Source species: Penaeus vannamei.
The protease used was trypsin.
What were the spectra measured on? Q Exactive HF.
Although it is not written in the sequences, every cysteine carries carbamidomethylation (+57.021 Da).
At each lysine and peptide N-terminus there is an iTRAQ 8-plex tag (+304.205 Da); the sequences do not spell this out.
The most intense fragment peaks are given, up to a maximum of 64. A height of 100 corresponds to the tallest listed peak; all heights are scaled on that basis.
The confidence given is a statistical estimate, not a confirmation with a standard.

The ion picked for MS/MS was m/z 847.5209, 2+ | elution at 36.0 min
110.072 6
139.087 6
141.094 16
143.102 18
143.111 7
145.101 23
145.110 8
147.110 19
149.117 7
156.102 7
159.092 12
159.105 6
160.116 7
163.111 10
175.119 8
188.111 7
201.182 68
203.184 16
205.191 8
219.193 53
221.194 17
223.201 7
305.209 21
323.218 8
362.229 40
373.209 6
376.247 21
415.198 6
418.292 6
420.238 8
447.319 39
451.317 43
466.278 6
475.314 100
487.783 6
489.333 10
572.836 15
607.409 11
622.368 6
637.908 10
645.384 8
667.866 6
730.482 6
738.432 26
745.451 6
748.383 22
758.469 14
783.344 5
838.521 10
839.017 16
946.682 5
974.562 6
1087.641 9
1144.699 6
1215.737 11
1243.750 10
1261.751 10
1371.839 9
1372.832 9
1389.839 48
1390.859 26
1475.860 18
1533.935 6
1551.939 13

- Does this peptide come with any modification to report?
  None.

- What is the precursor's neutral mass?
  Multiplying (m/z − 1.00728) by 2 gives a neutral mass of 1693.027 Da.

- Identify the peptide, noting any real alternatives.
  {"DRGDLLLGVK": "95%"}

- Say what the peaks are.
  y1 at 451.32, y3 at 607.41, y9++ at 637.91, b1 at 420.24, b4 at 748.38, b6 at 974.56, b6++ at 487.78, b7 at 1087.64, b8++ at 572.84, b9 at 1243.75, b9++ at 622.37, a9 at 1215.74, precursor-H2O++ at 838.52, precursor-NH3++ at 839.02

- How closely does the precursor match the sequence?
  theoretical_mz=847.5247; error=-4.4 ppm.

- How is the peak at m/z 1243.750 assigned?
  The peak at m/z 1243.750 is b9: the first 9 residues (DRGDLLLGV), charge 1+.

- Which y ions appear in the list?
  y1, y3 and y9.